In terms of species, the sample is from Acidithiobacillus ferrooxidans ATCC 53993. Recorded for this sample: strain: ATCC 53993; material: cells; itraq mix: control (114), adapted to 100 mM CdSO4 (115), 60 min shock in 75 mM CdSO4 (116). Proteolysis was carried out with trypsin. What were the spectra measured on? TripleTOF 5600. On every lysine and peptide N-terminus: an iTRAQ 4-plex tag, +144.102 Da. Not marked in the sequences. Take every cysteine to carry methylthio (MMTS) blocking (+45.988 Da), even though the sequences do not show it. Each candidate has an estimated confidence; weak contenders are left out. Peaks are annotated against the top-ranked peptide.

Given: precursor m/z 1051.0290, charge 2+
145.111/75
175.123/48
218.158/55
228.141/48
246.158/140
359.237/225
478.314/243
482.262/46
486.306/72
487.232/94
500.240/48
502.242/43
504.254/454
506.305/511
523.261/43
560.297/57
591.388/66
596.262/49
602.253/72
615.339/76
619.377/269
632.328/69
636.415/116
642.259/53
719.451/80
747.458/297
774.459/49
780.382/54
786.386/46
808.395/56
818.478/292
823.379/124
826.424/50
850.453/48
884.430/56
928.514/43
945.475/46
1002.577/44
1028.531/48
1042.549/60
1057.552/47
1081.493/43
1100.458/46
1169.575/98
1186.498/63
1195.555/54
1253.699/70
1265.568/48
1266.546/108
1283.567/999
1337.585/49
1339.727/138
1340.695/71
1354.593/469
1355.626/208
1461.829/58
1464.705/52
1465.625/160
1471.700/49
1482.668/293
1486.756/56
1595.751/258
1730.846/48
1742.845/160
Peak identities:
- y13, 1283.567
- b3, 506.305
- y14, 1354.593
- y6, 504.254
- b5, 747.458
- y15, 1482.668
- b6, 818.478
- y16, 1595.751
- a3, 478.314
- b2, 359.237
- y17, 1742.845
- y15-NH3, 1465.625
- b1, 246.158
- y9, 823.379
- y13-NH3, 1266.546
- y6-NH3, 487.232
- tag ion, 145.111
- y7-NH3, 602.253
- y12, 1186.498
- a1, 218.158
- y14-NH3, 1337.585
- y13-H2O, 1265.568
- b8, 1002.577
Possible peptides: {"TLFLQAPSFEGFDGGAGSR": "99%"}
Chemical formula: C92[13C]3H141N24[15N]O29 | Matched intensity: 65% | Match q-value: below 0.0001 | Precursor neutral mass: 2100.043 Da